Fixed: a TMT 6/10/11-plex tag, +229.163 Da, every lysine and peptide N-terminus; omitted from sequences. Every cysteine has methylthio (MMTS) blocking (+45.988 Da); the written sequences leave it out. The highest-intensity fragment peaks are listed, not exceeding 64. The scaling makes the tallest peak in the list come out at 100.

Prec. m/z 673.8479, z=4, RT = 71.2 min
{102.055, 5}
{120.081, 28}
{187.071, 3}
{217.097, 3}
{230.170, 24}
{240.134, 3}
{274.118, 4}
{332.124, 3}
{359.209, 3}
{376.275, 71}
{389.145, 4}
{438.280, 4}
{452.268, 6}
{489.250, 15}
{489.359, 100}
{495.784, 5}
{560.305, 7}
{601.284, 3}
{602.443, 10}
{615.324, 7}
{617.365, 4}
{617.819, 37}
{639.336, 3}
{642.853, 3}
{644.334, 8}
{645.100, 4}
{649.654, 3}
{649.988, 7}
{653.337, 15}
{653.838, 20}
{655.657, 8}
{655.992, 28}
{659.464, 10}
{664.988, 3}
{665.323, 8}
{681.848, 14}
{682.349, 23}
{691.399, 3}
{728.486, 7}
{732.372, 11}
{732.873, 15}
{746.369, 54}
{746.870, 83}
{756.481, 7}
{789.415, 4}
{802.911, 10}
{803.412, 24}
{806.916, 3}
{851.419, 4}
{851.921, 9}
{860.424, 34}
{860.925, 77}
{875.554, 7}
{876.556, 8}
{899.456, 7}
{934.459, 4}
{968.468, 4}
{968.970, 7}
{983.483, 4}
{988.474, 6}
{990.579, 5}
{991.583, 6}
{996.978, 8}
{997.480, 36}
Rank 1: SGDGKSEDAGELDFS[Phospho]GLLK [0.99]
Modified residues: phosphorylation on S15; Molecular formula: C105[13C]12H190N24[15N]3O42P; Monoisotopic mass: 2691.3613 Da; Precursor mass error: +0.4 ppm; Matched intensity: 66%; Bond coverage: 14 of 18; From protein: Myosin-binding protein C, fast-type (Mybpc2, Q5XKE0); Protein's organism: Mus musculus; Observed mass: 2691.362 Da
Peak assignments:
489.359 → y2
746.870 → b11²⁺ 13C
376.275 → y1
746.369 → b11²⁺
617.819 → b8²⁺
860.424 → b13²⁺
120.081 → imm F
230.170 → whole tag
682.349 → b10²⁺ 13C
653.838 → b9²⁺ 13C
653.337 → b9²⁺
489.250 → b3
681.848 → b10²⁺
802.911 → b12²⁺
602.443 → y3
659.464 → y4
996.978 → b16-H3PO4²⁺
876.556 → y6-H3PO4 13C
644.334 → b9-H2O²⁺
968.970 → b15-H3PO4²⁺ 13C
560.305 → b7²⁺
875.554 → y6-H3PO4
728.486 → y5-H3PO4
452.268 → b5²⁺
102.055 → imm E
495.784 → b6²⁺
438.280 → y6-H3PO4²⁺
968.468 → b15-H3PO4²⁺
851.419 → b13-H2O²⁺
187.071 → int. DA

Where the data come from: The analysed material came from Mus musculus. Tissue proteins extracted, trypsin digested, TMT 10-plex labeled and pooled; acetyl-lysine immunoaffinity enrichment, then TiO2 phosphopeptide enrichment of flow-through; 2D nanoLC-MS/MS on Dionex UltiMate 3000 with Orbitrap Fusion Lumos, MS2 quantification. Sample conditions: strain: C57BL/6J; material: quadriceps muscle; extract: TiO2 phosphopeptide enrichment (acetyl-lysine flow-through); sex: female; mixed groups: young, aged, aged + Corylin, pooled reference. The digesting enzyme was trypsin. MS used: Orbitrap Fusion Lumos.